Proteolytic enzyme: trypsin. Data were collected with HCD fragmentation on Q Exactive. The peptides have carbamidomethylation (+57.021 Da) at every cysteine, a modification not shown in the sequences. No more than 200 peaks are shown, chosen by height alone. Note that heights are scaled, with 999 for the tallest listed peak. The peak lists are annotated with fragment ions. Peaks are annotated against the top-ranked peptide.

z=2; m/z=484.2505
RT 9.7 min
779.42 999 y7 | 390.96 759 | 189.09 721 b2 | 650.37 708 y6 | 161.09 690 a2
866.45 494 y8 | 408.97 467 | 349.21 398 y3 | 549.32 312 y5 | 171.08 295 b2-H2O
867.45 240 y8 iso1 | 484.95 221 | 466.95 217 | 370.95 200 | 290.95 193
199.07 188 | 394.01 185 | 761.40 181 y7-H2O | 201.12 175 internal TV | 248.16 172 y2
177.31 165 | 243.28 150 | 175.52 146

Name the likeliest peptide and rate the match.
TSETTVTTK
Reliability: 99%
Also possible: n/a

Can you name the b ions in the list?
b2.